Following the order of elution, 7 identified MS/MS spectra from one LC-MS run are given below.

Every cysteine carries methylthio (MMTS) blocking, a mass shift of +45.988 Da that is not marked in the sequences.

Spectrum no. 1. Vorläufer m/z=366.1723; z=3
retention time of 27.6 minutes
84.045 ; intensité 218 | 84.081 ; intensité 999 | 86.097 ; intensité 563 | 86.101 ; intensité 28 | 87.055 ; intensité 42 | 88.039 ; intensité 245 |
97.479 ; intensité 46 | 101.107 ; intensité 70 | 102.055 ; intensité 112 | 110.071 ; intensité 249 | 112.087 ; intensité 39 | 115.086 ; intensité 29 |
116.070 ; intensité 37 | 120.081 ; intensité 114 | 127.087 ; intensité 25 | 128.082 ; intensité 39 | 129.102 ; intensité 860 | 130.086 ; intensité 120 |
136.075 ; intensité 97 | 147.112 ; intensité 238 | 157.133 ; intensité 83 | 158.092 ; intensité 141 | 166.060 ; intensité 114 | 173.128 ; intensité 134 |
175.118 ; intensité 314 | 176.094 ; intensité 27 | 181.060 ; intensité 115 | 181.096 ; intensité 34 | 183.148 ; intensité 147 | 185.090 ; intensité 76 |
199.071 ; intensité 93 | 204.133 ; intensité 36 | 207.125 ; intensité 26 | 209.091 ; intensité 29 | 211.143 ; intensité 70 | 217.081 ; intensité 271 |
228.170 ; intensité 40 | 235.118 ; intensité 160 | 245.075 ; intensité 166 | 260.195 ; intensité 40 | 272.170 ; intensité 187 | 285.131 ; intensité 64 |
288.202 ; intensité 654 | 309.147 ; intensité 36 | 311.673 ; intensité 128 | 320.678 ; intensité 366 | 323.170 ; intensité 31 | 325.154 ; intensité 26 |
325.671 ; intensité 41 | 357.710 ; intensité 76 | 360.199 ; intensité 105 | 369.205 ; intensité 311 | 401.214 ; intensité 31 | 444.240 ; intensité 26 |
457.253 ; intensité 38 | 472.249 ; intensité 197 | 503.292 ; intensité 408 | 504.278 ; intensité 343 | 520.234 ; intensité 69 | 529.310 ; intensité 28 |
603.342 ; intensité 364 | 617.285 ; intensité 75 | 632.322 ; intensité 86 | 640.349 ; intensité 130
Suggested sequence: DEDPHSQIR (prob. 0.99)
Molecular formula: C44H69N15O18; Explained intensity: 45%; Source protein: Decapping nuclease RAI1 (RAI1, P53063)
Identified fragments: 84.045 immonium E-H2O, 86.097 immonium L/I, 88.039 a1, 102.055 immonium E, 110.071 immonium H, 112.087 immonium R-NH3, 158.092 y1-NH3, 175.118 y1, 217.081 a2, 235.118 int(PH), 245.075 b2, 288.202 y2, 311.673 y5-H2O++, 320.678 y5++, 360.199 y6-H2O++, 369.205 y6++, 503.292 y4, 640.349 y5

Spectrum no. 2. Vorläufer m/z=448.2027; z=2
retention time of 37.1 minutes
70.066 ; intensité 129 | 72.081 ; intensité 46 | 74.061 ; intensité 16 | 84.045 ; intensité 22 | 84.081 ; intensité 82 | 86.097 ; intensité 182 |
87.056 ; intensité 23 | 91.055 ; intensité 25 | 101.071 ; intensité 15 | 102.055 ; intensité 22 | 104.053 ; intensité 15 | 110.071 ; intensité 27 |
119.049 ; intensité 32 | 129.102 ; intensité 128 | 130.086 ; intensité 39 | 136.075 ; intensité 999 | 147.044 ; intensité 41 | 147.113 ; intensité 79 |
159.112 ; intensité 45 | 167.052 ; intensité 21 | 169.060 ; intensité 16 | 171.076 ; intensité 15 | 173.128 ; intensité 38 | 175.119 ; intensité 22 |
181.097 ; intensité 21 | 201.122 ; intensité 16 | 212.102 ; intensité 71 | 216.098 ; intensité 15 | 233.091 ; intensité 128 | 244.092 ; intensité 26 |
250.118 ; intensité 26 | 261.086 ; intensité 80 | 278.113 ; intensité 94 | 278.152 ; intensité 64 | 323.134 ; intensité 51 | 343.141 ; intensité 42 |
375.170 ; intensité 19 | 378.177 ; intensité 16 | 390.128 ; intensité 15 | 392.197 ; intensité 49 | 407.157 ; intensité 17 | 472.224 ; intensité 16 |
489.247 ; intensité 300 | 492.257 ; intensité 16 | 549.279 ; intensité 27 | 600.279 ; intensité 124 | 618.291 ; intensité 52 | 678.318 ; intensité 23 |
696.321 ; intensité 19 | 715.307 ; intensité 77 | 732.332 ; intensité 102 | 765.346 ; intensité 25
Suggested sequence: YNEPNMK (prob. 0.99)
Molecular formula: C38H58N10O13S; Explained intensity: 76%; Source protein: Protein PAL1 (PAL1, Q05518)
Identified fragments: 70.066 immonium P, 84.045 immonium E-H2O, 84.081 immonium K-NH3, 87.056 immonium N, 102.055 immonium E, 104.053 immonium M, 129.102 y1-H2O, 130.086 y1-NH3, 136.075 immonium Y, 147.113 y1, 212.102 int(PN), 216.098 int(NE-CO), 244.092 int(NE), 250.118 a2, 261.086 b2-NH3, 278.113 b2, 278.152 y2, 343.141 int(PNM), 375.170 y3-NH3, 390.128 b3-NH3, 392.197 y3, 407.157 b3, 472.224 y4-NH3, 489.247 y4, 600.279 y5-H2O, 618.291 y5, 715.307 y6-NH3, 732.332 y6

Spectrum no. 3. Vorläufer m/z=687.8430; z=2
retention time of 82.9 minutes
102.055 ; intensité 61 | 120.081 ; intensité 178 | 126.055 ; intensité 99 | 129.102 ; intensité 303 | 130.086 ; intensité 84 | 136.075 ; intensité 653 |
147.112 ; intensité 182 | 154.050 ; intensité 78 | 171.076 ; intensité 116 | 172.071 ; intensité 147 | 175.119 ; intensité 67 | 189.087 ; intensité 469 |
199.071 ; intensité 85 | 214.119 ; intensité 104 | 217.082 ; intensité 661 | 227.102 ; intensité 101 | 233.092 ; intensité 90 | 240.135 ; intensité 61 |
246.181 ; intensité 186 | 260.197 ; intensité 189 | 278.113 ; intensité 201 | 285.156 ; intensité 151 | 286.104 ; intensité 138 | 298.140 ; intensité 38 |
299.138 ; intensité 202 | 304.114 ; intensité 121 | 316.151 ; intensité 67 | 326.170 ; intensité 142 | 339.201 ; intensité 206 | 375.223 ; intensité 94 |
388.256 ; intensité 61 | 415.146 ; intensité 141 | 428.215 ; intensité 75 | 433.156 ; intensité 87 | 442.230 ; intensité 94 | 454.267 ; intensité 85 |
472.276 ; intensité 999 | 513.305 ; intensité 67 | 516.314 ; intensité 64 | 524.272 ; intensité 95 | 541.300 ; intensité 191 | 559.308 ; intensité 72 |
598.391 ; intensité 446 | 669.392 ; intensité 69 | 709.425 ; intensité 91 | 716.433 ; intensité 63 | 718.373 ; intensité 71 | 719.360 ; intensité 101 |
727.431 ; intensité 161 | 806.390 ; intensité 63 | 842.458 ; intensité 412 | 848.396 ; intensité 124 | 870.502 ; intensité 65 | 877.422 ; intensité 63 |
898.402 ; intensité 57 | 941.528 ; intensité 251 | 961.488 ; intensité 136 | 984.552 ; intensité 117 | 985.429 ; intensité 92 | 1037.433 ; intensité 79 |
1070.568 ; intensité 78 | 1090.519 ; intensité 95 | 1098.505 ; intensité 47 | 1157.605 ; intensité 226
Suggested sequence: NGLEIEEENLSK (prob. 0.90)
Molecular formula: C57H95N15O24; Explained intensity: 14%; Source protein: Lysophospholipid acyltransferase (ALE1, Q08548)
Identified fragments: 102.055 immonium E, 129.102 y1-H2O, 130.086 y1-NH3, 147.112 y1, 172.071 b2, 285.156 b3, 719.360 y6, 848.396 y7, 961.488 y8, 1090.519 y9
Likely co-fragmented peptide: SESEVDEPLQLK [z=2] - 217.082 b2, 260.197 y2, 304.114 b3, 388.256 y3, 433.156 b4, 598.391 y5, 727.431 y6, 842.458 y7, 941.528 y8, 1070.568 y9, 1157.605 y10

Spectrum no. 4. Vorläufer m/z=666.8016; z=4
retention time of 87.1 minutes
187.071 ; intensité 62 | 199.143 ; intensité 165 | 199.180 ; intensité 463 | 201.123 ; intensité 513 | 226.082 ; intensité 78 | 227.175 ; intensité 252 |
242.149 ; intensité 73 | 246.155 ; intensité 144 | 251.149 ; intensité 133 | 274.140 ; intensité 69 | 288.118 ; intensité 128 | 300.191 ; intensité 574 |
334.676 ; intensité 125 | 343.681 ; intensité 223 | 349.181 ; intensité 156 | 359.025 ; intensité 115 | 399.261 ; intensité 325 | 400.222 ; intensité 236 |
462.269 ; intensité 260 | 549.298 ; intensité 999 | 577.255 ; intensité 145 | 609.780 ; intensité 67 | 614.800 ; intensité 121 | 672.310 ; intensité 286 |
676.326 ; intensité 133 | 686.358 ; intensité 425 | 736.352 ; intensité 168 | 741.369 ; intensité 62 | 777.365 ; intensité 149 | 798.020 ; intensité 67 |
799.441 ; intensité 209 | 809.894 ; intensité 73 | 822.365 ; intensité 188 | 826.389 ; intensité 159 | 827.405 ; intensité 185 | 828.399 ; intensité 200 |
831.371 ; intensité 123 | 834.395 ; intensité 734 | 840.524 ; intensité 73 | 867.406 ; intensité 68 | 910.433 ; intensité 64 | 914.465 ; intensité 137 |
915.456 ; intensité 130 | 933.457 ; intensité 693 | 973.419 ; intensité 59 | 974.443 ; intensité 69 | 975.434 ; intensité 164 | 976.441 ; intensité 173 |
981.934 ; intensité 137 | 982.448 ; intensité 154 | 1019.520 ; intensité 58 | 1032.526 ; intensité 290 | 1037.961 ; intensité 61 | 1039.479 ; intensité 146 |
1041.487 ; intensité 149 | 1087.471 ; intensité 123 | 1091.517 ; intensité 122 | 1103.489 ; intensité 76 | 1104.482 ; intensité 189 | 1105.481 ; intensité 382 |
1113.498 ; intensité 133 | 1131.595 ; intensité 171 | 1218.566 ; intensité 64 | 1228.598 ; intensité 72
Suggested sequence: TATGENQNDDFKDANEDLHSLSSR (prob. 0.99)
Molecular formula: C107H166N34O46; Explained intensity: 32%; Source protein: Protein EFR3 (EFR3, Q03653)
Identified fragments: 274.140 b3, 288.118 int(TGE), 334.676 y6-H2O++, 343.681 y6++, 349.181 y3, 400.222 y7++, 462.269 y4, 549.298 y5, 614.800 y11++, 672.310 y12++, 686.358 y6, 736.352 y13++, 799.441 y7, 809.894 y14++, 831.371 y22+++, 867.406 y15++, 914.465 y8, 973.419 y17-NH3++, 981.934 y17++, 1228.598 y11

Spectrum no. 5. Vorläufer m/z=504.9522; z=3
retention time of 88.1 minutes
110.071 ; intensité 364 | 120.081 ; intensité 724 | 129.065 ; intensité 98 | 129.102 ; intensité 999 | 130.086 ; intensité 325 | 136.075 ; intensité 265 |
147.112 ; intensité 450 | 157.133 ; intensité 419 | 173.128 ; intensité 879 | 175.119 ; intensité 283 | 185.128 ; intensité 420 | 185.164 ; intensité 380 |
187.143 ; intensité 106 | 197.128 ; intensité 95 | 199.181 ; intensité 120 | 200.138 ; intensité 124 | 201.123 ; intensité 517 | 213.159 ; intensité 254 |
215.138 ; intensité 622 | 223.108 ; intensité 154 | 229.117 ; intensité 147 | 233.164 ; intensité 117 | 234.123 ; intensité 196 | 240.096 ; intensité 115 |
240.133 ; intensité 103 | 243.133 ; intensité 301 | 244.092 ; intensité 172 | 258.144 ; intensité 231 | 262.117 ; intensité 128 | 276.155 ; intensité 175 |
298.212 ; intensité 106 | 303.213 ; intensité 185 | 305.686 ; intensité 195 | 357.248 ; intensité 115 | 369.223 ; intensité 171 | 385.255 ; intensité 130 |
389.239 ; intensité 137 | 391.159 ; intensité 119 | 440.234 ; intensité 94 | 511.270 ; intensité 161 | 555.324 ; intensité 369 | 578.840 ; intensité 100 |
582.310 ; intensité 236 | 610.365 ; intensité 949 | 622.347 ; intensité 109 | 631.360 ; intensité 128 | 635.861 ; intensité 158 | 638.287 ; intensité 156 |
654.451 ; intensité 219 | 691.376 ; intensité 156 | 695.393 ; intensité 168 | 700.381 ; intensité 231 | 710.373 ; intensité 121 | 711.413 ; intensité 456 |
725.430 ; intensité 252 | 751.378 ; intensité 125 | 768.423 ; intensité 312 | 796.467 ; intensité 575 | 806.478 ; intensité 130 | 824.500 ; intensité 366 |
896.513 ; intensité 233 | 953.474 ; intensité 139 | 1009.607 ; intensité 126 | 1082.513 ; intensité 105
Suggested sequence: IENFIKHEILEK (prob. 0.99)
Molecular formula: C70H113N17O20; Explained intensity: 35%; Source protein: Repressible alkaline phosphatase (PHO8, P11491)
Identified fragments: 110.071 immonium H, 120.081 immonium F, 129.102 y1-H2O, 130.086 y1-NH3, 147.112 y1, 215.138 a2, 243.133 b2, 258.144 y2-H2O, 276.155 y2, 389.239 y3, 391.159 int(ENF), 578.840 y9++, 631.360 y5, 635.861 y10++, 691.376 y11-H2O++, 700.381 y11++, 768.423 y6, 896.513 y7, 1009.607 y8

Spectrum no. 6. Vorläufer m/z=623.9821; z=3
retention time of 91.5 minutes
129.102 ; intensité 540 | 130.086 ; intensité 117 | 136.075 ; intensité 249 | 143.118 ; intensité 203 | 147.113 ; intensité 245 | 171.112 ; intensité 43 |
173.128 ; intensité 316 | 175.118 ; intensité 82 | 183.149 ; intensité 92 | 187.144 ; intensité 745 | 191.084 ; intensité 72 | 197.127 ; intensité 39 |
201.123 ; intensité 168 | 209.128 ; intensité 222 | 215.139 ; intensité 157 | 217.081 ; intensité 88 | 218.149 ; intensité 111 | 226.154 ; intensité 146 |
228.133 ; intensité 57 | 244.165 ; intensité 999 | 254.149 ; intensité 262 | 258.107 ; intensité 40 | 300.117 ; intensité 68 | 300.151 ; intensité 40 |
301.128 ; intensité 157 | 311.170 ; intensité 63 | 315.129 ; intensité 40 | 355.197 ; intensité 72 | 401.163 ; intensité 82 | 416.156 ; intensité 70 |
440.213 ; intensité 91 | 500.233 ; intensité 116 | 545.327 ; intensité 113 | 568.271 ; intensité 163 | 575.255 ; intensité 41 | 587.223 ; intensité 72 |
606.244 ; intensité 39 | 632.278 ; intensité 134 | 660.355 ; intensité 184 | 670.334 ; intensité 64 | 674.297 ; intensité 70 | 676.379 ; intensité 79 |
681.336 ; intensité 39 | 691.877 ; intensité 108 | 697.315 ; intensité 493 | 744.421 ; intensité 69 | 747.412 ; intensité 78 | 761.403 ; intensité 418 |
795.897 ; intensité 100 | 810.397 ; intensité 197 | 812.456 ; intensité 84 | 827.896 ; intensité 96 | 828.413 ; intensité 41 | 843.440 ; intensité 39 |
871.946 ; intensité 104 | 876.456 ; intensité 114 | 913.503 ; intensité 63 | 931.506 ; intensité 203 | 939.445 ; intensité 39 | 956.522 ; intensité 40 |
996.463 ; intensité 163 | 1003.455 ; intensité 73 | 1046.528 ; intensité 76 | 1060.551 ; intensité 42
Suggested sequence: YHDPIKLSELEGDEPK (prob. 0.90)
Molecular formula: C83H128N20O29; Explained intensity: 29%; Source protein: Small ribosomal subunit protein uS4m (NAM9, P27929)
Identified fragments: 129.102 y1-H2O, 130.086 y1-NH3, 136.075 immonium Y, 147.113 y1, 226.154 y2-H2O, 244.165 y2, 301.128 b2, 355.197 y3-H2O, 416.156 b3, 674.297 y6, 1003.455 y9

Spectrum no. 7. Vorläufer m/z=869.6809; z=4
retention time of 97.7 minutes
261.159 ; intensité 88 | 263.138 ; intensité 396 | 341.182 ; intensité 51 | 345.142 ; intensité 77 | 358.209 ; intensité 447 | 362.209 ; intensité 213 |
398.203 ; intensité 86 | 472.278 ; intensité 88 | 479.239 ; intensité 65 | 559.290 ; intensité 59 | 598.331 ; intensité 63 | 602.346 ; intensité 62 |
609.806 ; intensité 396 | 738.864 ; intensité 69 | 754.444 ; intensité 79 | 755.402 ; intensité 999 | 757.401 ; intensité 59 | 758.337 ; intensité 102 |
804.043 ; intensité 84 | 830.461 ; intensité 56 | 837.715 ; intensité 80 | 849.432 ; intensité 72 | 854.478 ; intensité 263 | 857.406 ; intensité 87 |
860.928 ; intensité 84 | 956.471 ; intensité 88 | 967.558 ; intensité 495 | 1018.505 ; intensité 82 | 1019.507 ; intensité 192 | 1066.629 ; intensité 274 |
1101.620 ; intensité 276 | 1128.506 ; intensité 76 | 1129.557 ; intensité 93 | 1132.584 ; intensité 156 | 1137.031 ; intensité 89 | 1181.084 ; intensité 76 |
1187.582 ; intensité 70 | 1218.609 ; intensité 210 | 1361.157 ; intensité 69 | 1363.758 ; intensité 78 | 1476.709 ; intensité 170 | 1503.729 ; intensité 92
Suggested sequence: YVVVHRPHDDPSFYDTDASAHVLVPVSNPNK (prob. 0.90)
Molecular formula: C156H231N43O48; Explained intensity: 71%; Source protein: Protein LTV1 (LTV1, P34078)
Identified fragments: 261.159 y2, 263.138 b2, 341.182 y3-NH3, 345.142 int(DASA), 358.209 y3, 362.209 b3, 398.203 int(PVSN), 559.290 y5, 598.331 b5, 602.346 y11++, 609.806 b10++, 754.444 b6, 755.402 y7, 758.337 b20+++, 804.043 b21+++, 854.478 y8, 967.558 y9, 1066.629 y10, 1128.506 b20-NH3++, 1129.557 y21++, 1137.031 b20++, 1218.609 b10, 1361.157 b24++

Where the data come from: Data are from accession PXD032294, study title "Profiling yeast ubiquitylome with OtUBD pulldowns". The sample derives from Saccharomyces cerevisiae. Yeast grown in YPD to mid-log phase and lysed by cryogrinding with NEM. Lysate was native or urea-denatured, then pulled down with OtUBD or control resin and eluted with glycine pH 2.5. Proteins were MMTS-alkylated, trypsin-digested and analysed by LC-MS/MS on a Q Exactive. The digestion used trypsin. Instrument = Q Exactive.